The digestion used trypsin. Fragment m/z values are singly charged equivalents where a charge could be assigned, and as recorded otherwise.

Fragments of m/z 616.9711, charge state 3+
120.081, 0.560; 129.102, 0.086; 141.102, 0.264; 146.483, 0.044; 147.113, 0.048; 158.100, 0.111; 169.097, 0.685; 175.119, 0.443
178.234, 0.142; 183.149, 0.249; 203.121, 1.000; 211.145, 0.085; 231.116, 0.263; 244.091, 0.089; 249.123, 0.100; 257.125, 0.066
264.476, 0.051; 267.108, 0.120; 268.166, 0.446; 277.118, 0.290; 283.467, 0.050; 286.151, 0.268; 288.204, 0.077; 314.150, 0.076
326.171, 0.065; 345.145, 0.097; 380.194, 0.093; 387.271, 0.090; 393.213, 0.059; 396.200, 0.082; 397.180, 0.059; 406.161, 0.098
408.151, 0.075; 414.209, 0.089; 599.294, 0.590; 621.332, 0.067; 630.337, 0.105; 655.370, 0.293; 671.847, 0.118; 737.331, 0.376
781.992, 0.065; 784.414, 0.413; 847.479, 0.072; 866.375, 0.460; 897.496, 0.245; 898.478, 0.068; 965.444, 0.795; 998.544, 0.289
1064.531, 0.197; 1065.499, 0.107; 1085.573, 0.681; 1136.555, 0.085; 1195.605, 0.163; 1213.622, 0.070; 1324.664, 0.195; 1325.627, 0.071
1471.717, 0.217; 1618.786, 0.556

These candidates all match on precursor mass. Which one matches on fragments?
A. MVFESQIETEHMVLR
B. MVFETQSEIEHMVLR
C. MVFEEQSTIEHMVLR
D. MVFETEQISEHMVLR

C, sequence MVFEEQSTIEHMVLR. Matched b and y ions stand at 10 for A, 11 for B, 14 for C and 11 for D.

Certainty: confident
Annotated peaks: y1 at 175.119, y2 at 288.204, y3 at 387.271, y5 at 655.370, y6 at 784.414, y7 at 897.496, y8 at 998.544, y9 at 1085.573, y10 at 1213.622, y11++ at 671.847, y12 at 1471.717, y13 at 1618.786, b2 at 231.116, b9 at 1065.499, y11-H2O at 1324.664, a2 at 203.121, int FE-CO at 249.123, int EH at 267.108, int FE at 277.118, int IEH at 380.194, int FEE at 406.161, imm(F) at 120.081